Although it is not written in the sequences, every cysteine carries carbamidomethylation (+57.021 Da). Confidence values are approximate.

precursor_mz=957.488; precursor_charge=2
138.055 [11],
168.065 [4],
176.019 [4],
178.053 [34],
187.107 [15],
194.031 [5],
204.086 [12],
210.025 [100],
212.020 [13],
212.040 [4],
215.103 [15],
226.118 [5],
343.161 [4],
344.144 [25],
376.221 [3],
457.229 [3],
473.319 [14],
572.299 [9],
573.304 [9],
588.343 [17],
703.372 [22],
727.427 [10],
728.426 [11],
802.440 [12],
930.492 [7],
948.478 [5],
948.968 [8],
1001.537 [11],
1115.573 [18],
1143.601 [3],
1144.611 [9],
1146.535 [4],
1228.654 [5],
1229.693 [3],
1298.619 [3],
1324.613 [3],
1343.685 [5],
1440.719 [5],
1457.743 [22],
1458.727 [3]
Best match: DVEINDLNAQVN(+0.98)DLRGK
Assignment confidence: strong, 90%
Share of listed intensity explained: 45%
Cleavages seen: 12 of 16
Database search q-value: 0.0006
Neutral mass: 1912.961 Da
Order taken from the database: D1-V2, L14-K17
Fragment matches:
mz,ion
187.107,a2
215.103,b2
343.161,int(IND)
344.144,b3
457.229,b4
473.319,y4
588.343,y5
703.372,y6
802.440,y7
930.492,y8
948.478,p-H2O(2+)
948.968,p-NH3(2+)
1001.537,y9
1115.573,y10
1228.654,y11
1343.685,y12
1440.719,y13-NH3
1457.743,y13

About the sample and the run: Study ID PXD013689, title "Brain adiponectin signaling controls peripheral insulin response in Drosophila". This sample is of Drosophila melanogaster origin. Digestion: trypsin. What were the spectra measured on? Q Exactive.